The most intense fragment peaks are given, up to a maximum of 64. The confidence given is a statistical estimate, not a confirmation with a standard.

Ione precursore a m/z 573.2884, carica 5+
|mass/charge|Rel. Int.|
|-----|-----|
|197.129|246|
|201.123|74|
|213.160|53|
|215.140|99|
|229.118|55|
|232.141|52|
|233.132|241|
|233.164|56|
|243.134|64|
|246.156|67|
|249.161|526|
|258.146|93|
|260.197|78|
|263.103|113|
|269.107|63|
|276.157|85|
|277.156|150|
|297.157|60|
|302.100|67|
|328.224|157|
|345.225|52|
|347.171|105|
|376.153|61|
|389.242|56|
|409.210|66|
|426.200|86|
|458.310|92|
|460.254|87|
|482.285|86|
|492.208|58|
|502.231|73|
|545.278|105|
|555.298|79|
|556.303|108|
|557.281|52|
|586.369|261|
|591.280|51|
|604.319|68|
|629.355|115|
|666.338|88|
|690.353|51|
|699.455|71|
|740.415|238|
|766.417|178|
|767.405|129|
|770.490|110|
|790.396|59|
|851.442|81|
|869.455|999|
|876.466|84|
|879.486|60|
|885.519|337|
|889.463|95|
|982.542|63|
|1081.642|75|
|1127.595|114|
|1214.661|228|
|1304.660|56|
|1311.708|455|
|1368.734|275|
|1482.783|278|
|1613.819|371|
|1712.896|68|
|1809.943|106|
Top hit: VGEFSAVFDTPVMNGPPTHLHFHVAR
Estimated confidence: 0.99
Precursor error: -0.5 ppm; Cleavages seen: 15 of 25; Source protein: DNA-binding protein (SRIMR7_01325, A0ABY3YS66)
Peak labels:
246.16: y2
345.23: y3
482.29: y4
629.36: y5
766.42: y6
879.49: y7
1214.66: y10
1311.71: y11
1368.73: y12
1482.78: y13
1613.82: y14
1712.90: y15
1809.94: y16
591.28: b6
690.35: b7
233.13: y4-NH3²⁺
502.23: b5-H2O
258.15: a3

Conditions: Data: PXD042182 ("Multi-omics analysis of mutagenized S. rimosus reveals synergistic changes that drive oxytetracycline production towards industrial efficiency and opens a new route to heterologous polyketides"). Organism of origin: Streptomyces rimosus subsp. rimosus. The sample: material: cells. The digesting enzyme was trypsin. Acquired on Q Exactive HF. Multiply charged fragments may be listed at their singly charged m/z, since the data were charge-deconvoluted.